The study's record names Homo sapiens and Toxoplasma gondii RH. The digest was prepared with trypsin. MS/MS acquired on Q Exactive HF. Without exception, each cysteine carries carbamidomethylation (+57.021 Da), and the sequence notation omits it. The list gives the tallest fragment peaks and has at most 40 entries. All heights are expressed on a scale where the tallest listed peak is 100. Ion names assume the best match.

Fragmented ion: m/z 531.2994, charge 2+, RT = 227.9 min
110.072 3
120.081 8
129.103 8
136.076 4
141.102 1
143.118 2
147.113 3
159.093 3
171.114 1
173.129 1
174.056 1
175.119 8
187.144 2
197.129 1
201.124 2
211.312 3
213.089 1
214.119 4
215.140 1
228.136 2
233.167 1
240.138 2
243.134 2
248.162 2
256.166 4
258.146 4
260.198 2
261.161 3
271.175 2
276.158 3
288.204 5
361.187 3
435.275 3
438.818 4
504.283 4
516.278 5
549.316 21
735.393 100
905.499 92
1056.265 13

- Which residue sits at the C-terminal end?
  That is arginine (R).

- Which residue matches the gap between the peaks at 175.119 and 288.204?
  The observed gap, 113.085, agrees with the residue mass of leucine or isoleucine (L/I), 113.084.

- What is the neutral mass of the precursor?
  By the relation M = (m/z − 1.00728) × 2, M is 1060.584 Da.

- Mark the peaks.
  120.081 -> immonium F | 129.103 -> a2 | 143.118 -> internal-GL-28 | 159.093 -> immonium W | 171.114 -> internal-GL | 175.119 -> y1 | 214.119 -> b3 | 233.167 -> internal-FI-28 | 261.161 -> internal-FI | 271.175 -> y2-17 | 288.204 -> y2 | 435.275 -> y3 | 549.316 -> y4 | 735.393 -> y5 | 905.499 -> y7

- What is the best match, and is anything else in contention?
  #1 GVGLWNFIR (0.99)

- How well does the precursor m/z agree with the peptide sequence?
  Calculated m/z 531.2982 implies an error of +2.3 ppm.